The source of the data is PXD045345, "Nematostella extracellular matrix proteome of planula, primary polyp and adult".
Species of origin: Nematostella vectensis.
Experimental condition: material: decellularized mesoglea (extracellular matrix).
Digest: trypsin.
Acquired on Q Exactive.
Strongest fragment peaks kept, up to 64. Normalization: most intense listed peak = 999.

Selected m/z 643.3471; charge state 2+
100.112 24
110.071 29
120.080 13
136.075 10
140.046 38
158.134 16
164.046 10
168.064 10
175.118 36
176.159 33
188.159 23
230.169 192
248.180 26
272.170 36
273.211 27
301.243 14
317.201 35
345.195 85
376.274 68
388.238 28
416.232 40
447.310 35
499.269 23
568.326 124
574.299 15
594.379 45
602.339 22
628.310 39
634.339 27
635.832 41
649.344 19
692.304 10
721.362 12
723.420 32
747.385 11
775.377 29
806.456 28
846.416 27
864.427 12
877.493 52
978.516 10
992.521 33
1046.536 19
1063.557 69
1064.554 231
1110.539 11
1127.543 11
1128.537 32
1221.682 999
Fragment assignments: {"376.274": "y1", "447.310": "y2", "594.379": "y3", "723.420": "y4", "345.195": "b1", "416.232": "b2", "692.304": "b4", "806.456": "y5-64", "877.493": "y6-64", "499.269": "b3-64", "628.310": "b4-64", "775.377": "b5-64", "846.416": "b6-64", "317.201": "a1", "388.238": "a2", "634.339": "p-18(2+)", "120.080": "Imm-F", "230.169": "cleaved tag"}
Possible sequences:
1) (+229.16)-DAM(+15.99)EFAK(+229.16), 90%
Modified residues: a TMT 6/10/11-plex tag on the N-terminus, oxidation on M3 and a TMT 6/10/11-plex tag on K7
Elemental formula: C51[13C]8H94N10[15N]2O17S
Calculated mass: 1284.6790 Da
Error: +0.5 ppm
Intensity explained: 29%
From protein: ornithine carbamoyltransferase (NEMVEDRAFT_v1g182282, A7RV06)
Protein positions: 247-253
Species: Nematostella vectensis
Neutral mass: 1284.680 Da
Residues the ladder does not order: none